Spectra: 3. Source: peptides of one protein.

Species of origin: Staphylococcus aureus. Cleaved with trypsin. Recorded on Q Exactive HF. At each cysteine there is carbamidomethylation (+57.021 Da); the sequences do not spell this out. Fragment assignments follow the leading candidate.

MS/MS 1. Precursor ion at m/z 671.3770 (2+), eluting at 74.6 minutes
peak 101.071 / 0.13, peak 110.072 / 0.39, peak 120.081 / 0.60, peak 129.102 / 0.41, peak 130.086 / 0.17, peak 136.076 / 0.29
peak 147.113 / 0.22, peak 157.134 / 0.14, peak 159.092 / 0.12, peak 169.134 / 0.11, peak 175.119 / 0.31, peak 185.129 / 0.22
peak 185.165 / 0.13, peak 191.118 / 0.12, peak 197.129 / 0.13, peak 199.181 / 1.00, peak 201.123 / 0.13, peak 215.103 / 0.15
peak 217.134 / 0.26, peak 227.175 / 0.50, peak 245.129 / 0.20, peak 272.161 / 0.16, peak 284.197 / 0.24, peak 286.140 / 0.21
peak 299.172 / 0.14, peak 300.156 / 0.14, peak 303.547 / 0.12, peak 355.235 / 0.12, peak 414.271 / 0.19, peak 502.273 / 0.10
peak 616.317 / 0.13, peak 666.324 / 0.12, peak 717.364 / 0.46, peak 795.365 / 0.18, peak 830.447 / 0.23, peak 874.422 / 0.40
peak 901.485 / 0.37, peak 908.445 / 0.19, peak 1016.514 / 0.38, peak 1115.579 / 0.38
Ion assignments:
175.119 → y1
502.273 → y4
616.317 → y5
717.364 → y6
830.447 → y7
901.485 → y8
1016.514 → y9
1115.579 → y10
227.175 → b2
199.181 → a2
286.140 → internal-VDA
300.156 → internal-DAL
Peptide candidates:
* LIVDALTNNVNR (confident, 99%)

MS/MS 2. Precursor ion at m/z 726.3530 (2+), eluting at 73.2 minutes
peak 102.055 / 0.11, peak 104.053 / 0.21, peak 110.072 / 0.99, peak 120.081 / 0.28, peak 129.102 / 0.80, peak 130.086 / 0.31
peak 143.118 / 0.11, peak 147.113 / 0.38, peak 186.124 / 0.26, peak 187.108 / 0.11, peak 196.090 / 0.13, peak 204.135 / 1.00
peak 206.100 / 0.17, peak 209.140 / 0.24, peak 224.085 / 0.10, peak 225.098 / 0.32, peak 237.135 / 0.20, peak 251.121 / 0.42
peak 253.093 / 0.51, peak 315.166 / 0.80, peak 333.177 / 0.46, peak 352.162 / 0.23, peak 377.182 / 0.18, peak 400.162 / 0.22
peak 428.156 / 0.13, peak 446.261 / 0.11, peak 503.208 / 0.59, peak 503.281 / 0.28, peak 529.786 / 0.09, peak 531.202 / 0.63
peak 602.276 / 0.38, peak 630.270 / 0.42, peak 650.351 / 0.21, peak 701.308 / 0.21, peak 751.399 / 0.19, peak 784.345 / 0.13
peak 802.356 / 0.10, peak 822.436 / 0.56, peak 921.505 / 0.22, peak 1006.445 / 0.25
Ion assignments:
147.113 → y1
204.135 → y2
333.177 → y3
446.261 → y4
503.281 → y5
650.351 → y6
751.399 → y7
822.436 → y8
921.505 → y9
529.786 → y10(2+)
531.202 → b4
630.270 → b5
701.308 → b6
802.356 → b7
1006.445 → b9
129.102 → y1-H2O
130.086 → y1-NH3
186.124 → y2-H2O
187.108 → y2-NH3
315.166 → y3-H2O
784.345 → b7-H2O
251.121 → a2
503.208 → a4
602.276 → a5
209.140 → internal-HV-CO
225.098 → internal-DH-CO
237.135 → internal-HV
253.093 → internal-DH
352.162 → internal-DHV
377.182 → internal-ATFG
400.162 → internal-FDH
102.055 → imm E
104.053 → imm M
110.072 → imm H
120.081 → imm F
Peptide candidates:
* MFDHVATFGIEGK (confident, 99%)

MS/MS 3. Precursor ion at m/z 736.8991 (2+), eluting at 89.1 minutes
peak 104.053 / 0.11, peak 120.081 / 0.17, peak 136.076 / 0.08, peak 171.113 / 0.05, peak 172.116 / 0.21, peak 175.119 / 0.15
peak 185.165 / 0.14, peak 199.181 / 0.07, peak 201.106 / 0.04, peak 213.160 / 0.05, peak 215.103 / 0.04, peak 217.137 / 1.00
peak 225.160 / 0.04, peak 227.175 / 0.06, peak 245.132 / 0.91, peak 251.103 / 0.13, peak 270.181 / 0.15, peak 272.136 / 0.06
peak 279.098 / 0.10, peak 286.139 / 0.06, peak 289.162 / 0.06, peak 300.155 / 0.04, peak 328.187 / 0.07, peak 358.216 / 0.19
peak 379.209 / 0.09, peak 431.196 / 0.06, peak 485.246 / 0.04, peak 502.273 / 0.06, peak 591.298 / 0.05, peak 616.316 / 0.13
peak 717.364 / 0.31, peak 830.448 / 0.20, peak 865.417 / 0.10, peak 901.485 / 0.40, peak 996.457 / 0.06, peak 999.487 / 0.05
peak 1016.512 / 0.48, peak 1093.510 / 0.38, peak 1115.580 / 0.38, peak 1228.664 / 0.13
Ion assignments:
175.119 → y1
289.162 → y2
502.273 → y4
616.316 → y5
717.364 → y6
830.448 → y7
901.485 → y8
1016.512 → y9
1115.580 → y10
1228.664 → y11
245.132 → b2
358.216 → b3
272.136 → y2-NH3
485.246 → y4-NH3
999.487 → y9-NH3
217.137 → a2
185.165 → internal-IV-CO
199.181 → internal-LI-CO
213.160 → internal-IV
215.103 → internal-VD
227.175 → internal-LI
286.139 → internal-VDA
300.155 → internal-DAL
328.187 → internal-IVD
104.053 → imm M
Peptide candidates:
* MLIVDALTNNVNR (confident, 99%)

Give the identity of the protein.
Probable transcriptional regulatory protein SAV0669 (SAV0669, P67181).

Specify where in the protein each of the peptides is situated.
MLIVDALTNNVNR (93-105), LIVDALTNNVNR (94-105), MFDHVATFGIEGK (130-142).

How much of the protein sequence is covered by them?
Sequence coverage is 11% (26 of 238 residues).